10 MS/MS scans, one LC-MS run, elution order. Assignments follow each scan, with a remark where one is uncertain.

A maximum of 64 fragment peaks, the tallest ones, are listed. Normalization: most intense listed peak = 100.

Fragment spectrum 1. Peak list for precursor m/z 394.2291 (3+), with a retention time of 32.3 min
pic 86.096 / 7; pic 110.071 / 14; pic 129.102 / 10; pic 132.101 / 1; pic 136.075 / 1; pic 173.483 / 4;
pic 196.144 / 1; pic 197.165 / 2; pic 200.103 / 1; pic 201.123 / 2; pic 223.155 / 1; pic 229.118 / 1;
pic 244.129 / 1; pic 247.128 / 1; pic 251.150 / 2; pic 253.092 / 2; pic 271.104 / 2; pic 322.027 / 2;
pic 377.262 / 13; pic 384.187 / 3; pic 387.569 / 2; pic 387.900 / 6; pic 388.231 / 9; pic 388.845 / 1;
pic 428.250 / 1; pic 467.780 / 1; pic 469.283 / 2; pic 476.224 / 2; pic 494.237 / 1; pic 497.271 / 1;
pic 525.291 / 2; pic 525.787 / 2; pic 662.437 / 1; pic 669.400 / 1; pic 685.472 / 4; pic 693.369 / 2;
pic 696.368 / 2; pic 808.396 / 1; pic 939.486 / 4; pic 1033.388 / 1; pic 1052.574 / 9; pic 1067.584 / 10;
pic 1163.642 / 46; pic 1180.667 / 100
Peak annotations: 132.101 y1 +L, 247.128 y2 +D, 384.187 y3 +H, 497.271 y4 +I, 696.368 y6 +AQ, 939.486 y8 +DK, 1052.574 y9 +L, 467.780 b8++, 525.291 b9++ +D, 229.118 y2-H2O, 1180.667 precursor, 86.096 L/I immonium, 110.071 H immonium
Top hit: KLDKAQIHDL
Confidence: 0.99
Alternative assignments: -
Elemental formula: C52H89N15O16
Precursor error: +3.6 ppm
Explained intensity: 52%
Neutral mass: 1179.665 Da

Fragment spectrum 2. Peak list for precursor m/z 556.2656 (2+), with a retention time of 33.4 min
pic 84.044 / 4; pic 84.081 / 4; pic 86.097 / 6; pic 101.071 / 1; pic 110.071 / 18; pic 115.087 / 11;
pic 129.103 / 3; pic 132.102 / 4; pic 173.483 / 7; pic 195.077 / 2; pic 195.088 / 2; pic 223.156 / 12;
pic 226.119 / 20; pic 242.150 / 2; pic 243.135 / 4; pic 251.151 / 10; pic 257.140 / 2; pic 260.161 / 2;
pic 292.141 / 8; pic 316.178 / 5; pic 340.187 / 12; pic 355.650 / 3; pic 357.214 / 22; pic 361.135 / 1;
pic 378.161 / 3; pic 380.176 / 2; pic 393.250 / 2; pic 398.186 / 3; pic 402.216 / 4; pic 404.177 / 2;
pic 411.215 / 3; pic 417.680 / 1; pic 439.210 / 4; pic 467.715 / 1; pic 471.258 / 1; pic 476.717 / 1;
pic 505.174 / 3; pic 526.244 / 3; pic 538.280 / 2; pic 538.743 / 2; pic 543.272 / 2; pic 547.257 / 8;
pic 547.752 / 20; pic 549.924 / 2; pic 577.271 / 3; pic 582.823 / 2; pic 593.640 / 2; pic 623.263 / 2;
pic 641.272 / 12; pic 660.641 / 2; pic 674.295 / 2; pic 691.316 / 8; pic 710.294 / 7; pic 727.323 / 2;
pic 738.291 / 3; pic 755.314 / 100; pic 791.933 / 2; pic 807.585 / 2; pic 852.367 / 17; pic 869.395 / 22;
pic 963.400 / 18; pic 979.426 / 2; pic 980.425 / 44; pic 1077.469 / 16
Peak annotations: 132.102 y1 +L, 260.161 y2 +Q, 357.214 y3 +P, 471.258 y4 +N, 251.151 b2 +HI, 398.186 b3 +M(+15.99), 526.244 b4 +Q, 641.272 b5 +D, 755.314 b6 +N, 378.161 b6++, 852.367 b7 +P, 980.425 b8 +Q, 242.150 y2-H2O, 243.135 y2-NH3, 340.187 y3-NH3, 380.176 b3-H2O, 577.271 b5-CH4SO, 623.263 b5-H2O, 691.316 b6-CH4SO, 738.291 b6-NH3, 417.680 b7-H2O++, 963.400 b8-NH3, 223.156 a2, 727.323 a6, 547.257 precursor-H2O++, 547.752 precursor-NH3++, 226.119 int. PQ, 505.174 int. M(+15.99)QDN, 84.044 Q-NH3 immonium, 86.097 L/I immonium, 101.071 Q immonium, 110.071 H immonium
Top hit: HIM(+15.99)QDNPQL
Confidence: 0.99
Alternative assignments: -
Elemental formula: C46H74N14O16S
Precursor error: +3.5 ppm
Explained intensity: 74%
Neutral mass: 1110.517 Da

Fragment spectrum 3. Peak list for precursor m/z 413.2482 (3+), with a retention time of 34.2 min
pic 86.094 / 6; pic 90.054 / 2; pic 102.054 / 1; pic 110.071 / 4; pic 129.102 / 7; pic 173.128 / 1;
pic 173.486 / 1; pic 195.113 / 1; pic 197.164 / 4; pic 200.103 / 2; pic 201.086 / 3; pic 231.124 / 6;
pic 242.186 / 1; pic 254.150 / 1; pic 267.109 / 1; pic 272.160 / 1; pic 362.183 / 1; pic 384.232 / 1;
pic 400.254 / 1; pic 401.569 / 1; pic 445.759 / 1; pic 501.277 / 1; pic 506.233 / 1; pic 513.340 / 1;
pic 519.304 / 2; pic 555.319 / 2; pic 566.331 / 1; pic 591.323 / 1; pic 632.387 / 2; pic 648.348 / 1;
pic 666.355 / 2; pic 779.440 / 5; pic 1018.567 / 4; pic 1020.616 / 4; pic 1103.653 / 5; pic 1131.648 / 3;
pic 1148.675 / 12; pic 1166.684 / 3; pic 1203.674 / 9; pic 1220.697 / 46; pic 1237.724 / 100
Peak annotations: 90.054 y1 +A, 555.319 y10++, 242.186 b2 +KL, 400.254 b4 +TG, 513.340 b5 +I, 1020.616 b9, 1148.675 b10 +Q, 200.103 y2-H2O, 201.086 y2-NH3, 445.759 b8-NH3++, 1131.648 b10-NH3, 566.331 b10-NH3++, 1237.724 precursor, 86.094 L/I immonium, 102.054 E immonium, 110.071 H immonium
Top hit: KLTGIKHELQA
Confidence: 0.99
Alternative assignments: -
Elemental formula: C55H96N16O16
Precursor error: +3.0 ppm
Explained intensity: 57%
Neutral mass: 1236.723 Da

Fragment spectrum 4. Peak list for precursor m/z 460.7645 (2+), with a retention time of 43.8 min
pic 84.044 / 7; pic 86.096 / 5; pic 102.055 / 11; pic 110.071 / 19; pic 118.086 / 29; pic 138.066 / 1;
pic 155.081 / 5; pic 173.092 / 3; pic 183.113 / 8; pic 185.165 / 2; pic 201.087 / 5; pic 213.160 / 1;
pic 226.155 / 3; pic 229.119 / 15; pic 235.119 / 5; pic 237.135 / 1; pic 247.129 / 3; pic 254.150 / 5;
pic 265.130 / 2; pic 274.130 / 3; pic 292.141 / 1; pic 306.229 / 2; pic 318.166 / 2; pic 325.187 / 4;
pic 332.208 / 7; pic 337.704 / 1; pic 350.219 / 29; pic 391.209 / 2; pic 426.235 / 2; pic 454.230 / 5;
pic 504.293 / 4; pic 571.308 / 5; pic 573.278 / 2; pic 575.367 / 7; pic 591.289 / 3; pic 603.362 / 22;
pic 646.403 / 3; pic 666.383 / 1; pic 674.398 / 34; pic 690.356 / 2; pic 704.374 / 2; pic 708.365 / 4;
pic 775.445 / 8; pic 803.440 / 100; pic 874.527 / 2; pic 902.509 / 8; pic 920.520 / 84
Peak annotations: 118.086 y1 +V, 247.129 y2 +E, 318.166 y3 +A, 571.308 y6 +PGV, 708.365 y7 +H, 213.160 b2 +LV, 350.219 b3 +H, 504.293 b5 +PG, 603.362 b6 +V, 674.398 b7 +A, 337.704 b7++, 803.440 b8 +E, 229.119 y2-H2O, 690.356 y7-H2O, 332.208 b3-H2O, 185.165 a2, 575.367 a6, 646.403 a7, 775.445 a8, 920.520 precursor, 155.081 int. PG, 173.092 int. AE-CO, 201.087 int. AE, 235.119 int. HP, 237.135 int. VH, 254.150 int. PGV, 292.141 int. HPG, 325.187 int. PGVA, 391.209 int. VHPG, 454.230 int. PGVAE, 84.044 E-H2O immonium, 86.096 L/I immonium, 102.055 E immonium, 110.071 H immonium
Top hit: LVHPGVAEV
Confidence: 0.99
Alternative assignments: -
Elemental formula: C42H69N11O12
Precursor error: +1.9 ppm
Explained intensity: 92%
Neutral mass: 919.514 Da

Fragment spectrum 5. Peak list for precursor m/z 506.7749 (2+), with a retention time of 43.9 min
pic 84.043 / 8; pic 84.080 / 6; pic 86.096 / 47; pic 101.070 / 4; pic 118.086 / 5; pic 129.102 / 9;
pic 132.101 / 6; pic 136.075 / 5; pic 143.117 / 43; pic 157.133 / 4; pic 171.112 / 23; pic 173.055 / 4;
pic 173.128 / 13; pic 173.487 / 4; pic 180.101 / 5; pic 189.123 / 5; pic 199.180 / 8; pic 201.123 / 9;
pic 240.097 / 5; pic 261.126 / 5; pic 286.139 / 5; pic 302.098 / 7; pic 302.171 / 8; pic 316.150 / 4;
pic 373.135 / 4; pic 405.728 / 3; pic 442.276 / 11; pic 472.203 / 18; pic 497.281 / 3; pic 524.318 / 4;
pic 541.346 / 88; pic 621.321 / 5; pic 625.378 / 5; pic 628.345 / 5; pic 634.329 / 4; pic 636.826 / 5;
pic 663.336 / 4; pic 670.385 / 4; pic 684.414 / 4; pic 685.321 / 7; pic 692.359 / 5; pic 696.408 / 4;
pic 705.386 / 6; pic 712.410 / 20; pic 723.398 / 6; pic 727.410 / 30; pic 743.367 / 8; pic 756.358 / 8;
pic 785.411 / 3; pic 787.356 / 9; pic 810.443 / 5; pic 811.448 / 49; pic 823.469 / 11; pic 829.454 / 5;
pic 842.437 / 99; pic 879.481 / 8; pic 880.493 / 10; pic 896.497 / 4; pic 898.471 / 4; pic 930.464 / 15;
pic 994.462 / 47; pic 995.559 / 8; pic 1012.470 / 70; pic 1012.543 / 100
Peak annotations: 118.086 y1 +V, 541.346 y5, 670.385 y6 +E, 727.410 y7 +G, 842.437 y8 +D, 171.112 b2 +AV, 286.139 b3 +D, 472.203 b5 +GE, 524.318 y5-NH3, 143.117 a2, 1012.543 precursor, 302.098 int. DGE, 84.043 E-H2O immonium, 86.096 L/I immonium
Top hit: AVDGEPLGRV
Confidence: 0.99
Alternative assignments: -
Elemental formula: C43H73N13O15
Precursor error: +0.3 ppm
Explained intensity: 50%
Neutral mass: 1011.535 Da

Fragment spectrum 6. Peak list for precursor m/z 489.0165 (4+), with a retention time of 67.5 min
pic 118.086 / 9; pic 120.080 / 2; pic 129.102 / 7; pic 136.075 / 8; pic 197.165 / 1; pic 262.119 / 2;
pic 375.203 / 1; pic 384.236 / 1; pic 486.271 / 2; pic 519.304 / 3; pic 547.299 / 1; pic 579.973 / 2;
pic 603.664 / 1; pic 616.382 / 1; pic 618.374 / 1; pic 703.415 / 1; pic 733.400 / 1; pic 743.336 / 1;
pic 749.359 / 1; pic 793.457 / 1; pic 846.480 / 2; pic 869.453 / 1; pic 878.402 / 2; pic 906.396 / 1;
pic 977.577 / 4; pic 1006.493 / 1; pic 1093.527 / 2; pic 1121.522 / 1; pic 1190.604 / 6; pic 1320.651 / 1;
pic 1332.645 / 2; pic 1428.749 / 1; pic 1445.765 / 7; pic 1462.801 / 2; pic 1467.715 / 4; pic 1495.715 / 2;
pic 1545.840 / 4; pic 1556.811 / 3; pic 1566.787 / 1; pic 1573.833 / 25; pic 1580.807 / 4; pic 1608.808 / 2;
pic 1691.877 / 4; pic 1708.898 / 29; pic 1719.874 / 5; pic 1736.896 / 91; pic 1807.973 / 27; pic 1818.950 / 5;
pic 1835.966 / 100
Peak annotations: 118.086 y1 +V, 616.382 b5, 703.415 b6 +S, 1190.604 b10, 1445.765 b12 +VR, 1573.833 b13 +Q, 1736.896 b14 +Y, 1835.966 b15 +V, 1320.651 y11-NH3, 486.271 b4-NH3, 1428.749 b12-NH3, 1556.811 b13-NH3, 1719.874 b14-NH3, 1818.950 b15-NH3, 1545.840 a13, 1708.898 a14, 1807.973 a15, 262.119 int. FN, 375.203 int. LFN, 384.236 int. VRQ, 547.299 int. VRQY, 120.080 F immonium, 136.075 Y immonium
Top hit: KLFNLSKEDDVRQYVV
Confidence: 0.90
Alternative assignments: -
Elemental formula: C88H141N23O27
Precursor error: +0.1 ppm
Explained intensity: 85%
Neutral mass: 1952.037 Da

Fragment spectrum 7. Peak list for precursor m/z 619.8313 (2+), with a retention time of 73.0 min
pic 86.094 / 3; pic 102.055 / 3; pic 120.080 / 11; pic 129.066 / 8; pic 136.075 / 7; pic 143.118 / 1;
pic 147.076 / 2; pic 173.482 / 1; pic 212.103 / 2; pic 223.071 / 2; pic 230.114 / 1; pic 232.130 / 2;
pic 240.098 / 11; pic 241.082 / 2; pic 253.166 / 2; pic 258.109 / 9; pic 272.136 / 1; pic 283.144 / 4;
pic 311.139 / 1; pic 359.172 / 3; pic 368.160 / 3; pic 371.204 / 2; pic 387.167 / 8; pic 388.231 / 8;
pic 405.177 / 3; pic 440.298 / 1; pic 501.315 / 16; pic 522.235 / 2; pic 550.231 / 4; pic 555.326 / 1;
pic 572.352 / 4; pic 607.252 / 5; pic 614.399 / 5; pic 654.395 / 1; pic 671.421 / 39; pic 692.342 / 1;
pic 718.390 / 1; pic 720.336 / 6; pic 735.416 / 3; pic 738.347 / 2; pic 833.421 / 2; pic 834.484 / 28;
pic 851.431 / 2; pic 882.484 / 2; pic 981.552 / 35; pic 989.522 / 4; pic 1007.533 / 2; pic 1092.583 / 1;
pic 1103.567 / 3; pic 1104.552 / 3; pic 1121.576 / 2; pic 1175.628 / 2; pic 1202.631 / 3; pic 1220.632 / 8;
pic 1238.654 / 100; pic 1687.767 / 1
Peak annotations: 232.130 y2 +NV, 388.231 y3 +R, 501.315 y4 +I, 614.399 y5 +I, 671.421 y6 +G, 834.484 y7 +Y, 981.552 y8 +F, 258.109 b2 +EQ, 405.177 b3 +F, 738.347 b6 +YGI, 851.431 b7 +I, 1007.533 b8 +R, 1121.576 b9 +N, 371.204 y3-NH3, 654.395 y6-NH3, 1092.583 y9-NH3, 240.098 b2-H2O, 241.082 b2-NH3, 387.167 b3-H2O, 550.231 b4-H2O, 607.252 b5-H2O, 720.336 b6-H2O, 833.421 b7-H2O, 989.522 b8-H2O, 1103.567 b9-H2O, 1104.552 b9-NH3, 102.055 a1, 230.114 a2, 1238.654 precursor, 283.144 int. FY-CO, 311.139 int. FY, 368.160 int. FYG, 440.298 int. GIIR, 120.080 F immonium, 136.075 Y immonium
Top hit: EQFYGIIRNV
Confidence: 0.99
Alternative assignments: -
Elemental formula: C57H87N15O16
Precursor error: +2.0 ppm
Explained intensity: 87%
Neutral mass: 1237.648 Da

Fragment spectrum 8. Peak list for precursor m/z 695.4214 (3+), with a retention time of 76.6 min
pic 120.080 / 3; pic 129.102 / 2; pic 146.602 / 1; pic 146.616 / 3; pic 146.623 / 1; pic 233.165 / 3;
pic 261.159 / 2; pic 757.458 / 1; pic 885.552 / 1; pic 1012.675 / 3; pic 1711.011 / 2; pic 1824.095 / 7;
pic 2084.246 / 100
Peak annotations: 757.458 y7, 885.552 y8 +K, 1711.011 y15, 1824.095 y16 +I, 261.159 b2 +FL, 233.165 a2, 2084.246 precursor, 120.080 F immonium
Top hit: FLIEEQKIVVKVLKAQAQ
Confidence: 0.60
Alternative assignments: none of these - 0.40
Neutral mass: 2083.242 Da

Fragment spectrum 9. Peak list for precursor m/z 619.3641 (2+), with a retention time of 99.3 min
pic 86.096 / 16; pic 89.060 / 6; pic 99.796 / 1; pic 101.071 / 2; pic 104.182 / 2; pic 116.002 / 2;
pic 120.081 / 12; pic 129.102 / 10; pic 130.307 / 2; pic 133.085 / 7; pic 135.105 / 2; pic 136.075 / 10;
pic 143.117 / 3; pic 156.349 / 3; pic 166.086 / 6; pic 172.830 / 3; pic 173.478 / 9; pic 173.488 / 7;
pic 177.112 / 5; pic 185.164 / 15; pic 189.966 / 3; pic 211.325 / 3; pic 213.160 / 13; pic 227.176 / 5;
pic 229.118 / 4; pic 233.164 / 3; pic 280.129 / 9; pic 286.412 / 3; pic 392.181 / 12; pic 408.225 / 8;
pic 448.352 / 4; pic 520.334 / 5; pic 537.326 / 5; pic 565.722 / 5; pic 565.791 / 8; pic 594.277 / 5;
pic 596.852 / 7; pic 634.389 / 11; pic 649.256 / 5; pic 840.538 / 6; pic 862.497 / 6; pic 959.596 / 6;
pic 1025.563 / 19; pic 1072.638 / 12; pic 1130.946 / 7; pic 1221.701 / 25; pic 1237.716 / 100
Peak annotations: 166.086 y1 +F, 280.129 y2 +N, 408.225 y3 +K, 634.389 y5 +IL, 862.497 y7 +DI, 1025.563 y8 +Y, 213.160 b2 +VL, 1072.638 b9, 185.164 a2, 1237.716 precursor, 392.181 int. LYD, 86.096 L/I immonium, 120.081 F immonium, 136.075 Y immonium
Top hit: VLYDIILKNF
Confidence: 0.99
Alternative assignments: -
Elemental formula: C61H96N12O15
Precursor error: +1.5 ppm
Explained intensity: 59%
Neutral mass: 1236.714 Da

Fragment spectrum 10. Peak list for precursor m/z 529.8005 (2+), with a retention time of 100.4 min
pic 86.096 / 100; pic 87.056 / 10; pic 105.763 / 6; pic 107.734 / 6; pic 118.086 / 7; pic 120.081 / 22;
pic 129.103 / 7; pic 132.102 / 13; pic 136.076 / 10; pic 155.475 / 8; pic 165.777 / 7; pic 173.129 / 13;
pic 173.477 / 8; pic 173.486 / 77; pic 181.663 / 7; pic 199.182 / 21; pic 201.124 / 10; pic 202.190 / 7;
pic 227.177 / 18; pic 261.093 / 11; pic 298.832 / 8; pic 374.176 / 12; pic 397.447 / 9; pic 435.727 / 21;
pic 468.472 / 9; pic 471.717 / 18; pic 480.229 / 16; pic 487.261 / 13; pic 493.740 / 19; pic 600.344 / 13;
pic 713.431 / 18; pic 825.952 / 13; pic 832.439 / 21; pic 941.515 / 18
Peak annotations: 118.086 y1 +V, 832.439 y7, 227.177 b2 +LI, 487.261 b4 +ME, 600.344 b5 +L, 713.431 b6 +I, 941.515 b8 +NN, 199.182 a2, 374.176 int. IME, 86.096 L/I immonium, 87.056 N immonium
Top hit: LIMELINNV
Confidence: 0.99
Alternative assignments: -
Elemental formula: C47H83N11O14S
Precursor error: +2.2 ppm
Explained intensity: 43%
Neutral mass: 1057.586 Da

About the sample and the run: The sample originates from Homo sapiens. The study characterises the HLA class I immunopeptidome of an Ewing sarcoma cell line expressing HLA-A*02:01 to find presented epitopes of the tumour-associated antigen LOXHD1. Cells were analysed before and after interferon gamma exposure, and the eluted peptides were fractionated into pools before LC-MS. HLA-I complexes from SK-N-MC/HLA-A*02:01 cells were immunoprecipitated (bb7.2 then w6/32) and acid-eluted. Peptides were fractionated on monolithic C18 RP-HPLC into pools, then analysed label-free on an Orbitrap Fusion. Enzyme: none (no digestion step). Mass spectrometer: Orbitrap Fusion.